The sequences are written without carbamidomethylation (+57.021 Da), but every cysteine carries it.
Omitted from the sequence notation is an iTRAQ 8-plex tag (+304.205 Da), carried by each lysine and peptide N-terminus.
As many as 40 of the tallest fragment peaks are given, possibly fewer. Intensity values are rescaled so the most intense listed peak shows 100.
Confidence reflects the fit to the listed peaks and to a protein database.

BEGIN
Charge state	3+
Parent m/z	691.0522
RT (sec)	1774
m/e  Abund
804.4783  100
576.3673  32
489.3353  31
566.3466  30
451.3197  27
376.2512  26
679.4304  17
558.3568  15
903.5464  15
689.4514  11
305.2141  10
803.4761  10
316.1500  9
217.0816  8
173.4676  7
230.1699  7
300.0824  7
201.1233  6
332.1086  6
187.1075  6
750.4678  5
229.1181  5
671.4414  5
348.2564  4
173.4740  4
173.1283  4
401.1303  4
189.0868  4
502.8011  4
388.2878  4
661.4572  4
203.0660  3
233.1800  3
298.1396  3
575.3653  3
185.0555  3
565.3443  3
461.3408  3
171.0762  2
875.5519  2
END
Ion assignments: 804.4783: b5 | 576.3673: b3 | 489.3353: b2 | 566.3466: y2 | 451.3197: y1 | 376.2512: b1 | 679.4304: y3 | 558.3568: b3-H2O | 903.5464: b6 | 689.4514: b4 | 305.2141: whole tag | 316.1500: internal SLD | 217.0816: internal TD | 201.1233: internal IS | 332.1086: internal TDD | 750.4678: y4 | 229.1181: internal LD | 671.4414: b4-H2O | 348.2564: a1 | 173.1283: internal IS-CO | 189.0868: internal TD-CO | 661.4572: a4 | 203.0660: internal DS | 298.1396: internal SLD-H2O | 185.0555: internal DS-H2O | 461.3408: a2 | 875.5519: a6
Ranking:
1) AISLDVTDDSALDK (confident, 99%)
Modified residues: only the fixed ones | Monoisotopic mass: 2070.1306 Da | Backbone bonds with an ion: 10 of 13 | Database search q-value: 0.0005 | Precursor neutral mass: 2070.135 Da | Residues whose order the peaks leave open: T7-S10

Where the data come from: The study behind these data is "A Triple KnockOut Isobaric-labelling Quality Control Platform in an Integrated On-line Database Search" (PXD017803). The sample was sourced from Saccharomyces cerevisiae. Enzyme: trypsin. Acquired with HCD fragmentation.